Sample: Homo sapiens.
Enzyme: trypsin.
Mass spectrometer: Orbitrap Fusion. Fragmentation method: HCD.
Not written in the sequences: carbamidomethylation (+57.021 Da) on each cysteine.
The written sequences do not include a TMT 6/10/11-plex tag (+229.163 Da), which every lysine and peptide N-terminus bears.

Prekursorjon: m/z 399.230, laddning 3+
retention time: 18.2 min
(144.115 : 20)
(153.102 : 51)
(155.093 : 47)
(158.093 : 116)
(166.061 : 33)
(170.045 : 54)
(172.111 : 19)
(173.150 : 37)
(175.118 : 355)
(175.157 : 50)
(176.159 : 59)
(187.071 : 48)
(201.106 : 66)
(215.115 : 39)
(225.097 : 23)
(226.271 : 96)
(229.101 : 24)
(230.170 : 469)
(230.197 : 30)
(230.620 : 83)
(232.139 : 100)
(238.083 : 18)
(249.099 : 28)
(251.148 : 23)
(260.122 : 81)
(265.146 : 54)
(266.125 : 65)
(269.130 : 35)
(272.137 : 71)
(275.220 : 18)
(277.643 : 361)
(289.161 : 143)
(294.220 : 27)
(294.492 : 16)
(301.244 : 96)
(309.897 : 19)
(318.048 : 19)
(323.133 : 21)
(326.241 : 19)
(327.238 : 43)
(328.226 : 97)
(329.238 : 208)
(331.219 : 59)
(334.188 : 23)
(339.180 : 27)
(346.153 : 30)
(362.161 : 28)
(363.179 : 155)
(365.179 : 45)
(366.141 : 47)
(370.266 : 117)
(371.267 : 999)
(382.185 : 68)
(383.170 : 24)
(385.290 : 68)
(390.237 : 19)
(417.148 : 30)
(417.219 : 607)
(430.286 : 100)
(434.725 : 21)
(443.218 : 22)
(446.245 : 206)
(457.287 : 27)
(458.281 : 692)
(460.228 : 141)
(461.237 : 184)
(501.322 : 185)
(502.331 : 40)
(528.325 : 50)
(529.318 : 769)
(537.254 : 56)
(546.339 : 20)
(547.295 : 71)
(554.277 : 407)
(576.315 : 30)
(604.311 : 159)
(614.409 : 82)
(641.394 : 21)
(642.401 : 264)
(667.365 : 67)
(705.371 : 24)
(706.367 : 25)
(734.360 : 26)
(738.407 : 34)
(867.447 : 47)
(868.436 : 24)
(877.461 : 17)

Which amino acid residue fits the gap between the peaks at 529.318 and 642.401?
Gap: 113.083 | Match: leucine or isoleucine (L/I) | Residue mass: 113.084

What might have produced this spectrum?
{"VEALHQNR": "99%"}

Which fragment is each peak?
529.32 = b3, 458.28 = b2, 417.22 = y3, 230.17 = cleaved tag, 554.28 = y4, 277.64 = y4^2+, 175.12 = y1, 642.40 = b4, 329.24 = b1, 501.32 = a3, 289.16 = y2, 158.09 = y1-17, 430.29 = a2, 301.24 = a1, 614.41 = a4, 272.14 = y2-17, 667.37 = y5, 266.13 = int(HQ), 537.25 = y4-17, 867.45 = y7, 269.13 = y4-17^2+, 738.41 = y6, 251.15 = int(LH), 334.19 = y5^2+, 390.24 = b5^2+

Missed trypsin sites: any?
The peptide contains none.

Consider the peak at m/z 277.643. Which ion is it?
Ion: y4^2+. m/z: 277.643. Corresponds to the last 4 residues (HQNR), charge 2+.